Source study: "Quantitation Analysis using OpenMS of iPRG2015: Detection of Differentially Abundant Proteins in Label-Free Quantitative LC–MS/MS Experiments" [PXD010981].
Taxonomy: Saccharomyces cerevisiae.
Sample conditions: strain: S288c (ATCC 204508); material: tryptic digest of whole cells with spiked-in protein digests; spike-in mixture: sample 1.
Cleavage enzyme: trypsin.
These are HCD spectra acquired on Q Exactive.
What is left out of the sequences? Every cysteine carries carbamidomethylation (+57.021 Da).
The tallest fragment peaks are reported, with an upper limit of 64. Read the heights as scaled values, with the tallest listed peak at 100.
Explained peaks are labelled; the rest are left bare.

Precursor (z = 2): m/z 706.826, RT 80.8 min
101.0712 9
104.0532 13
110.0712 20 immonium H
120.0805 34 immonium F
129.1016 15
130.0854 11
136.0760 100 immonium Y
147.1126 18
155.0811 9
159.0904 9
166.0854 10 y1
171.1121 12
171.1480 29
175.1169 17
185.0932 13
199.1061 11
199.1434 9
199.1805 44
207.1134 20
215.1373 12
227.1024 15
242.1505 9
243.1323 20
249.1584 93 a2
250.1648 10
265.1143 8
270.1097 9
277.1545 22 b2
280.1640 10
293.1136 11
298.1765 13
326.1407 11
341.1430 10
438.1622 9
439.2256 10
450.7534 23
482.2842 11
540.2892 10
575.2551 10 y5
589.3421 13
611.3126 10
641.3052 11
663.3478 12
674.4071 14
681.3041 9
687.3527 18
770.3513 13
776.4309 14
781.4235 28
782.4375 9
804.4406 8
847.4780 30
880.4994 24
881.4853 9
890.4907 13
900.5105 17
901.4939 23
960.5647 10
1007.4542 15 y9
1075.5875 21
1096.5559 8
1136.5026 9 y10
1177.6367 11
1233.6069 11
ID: IYEGFLDHANSF 0.90
Chemical formula: C66H89N15O20; Calculated mass: 1411.6408 Da; Intensity explained: 29%; Backbone bonds with an ion: 4 of 11; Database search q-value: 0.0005; Source protein: General transcription and DNA repair factor IIH subunit TFB6 (TFB6, Q08816); Residues: 332-343; Taxon: Saccharomyces cerevisiae; Precursor neutral mass: 1411.637 Da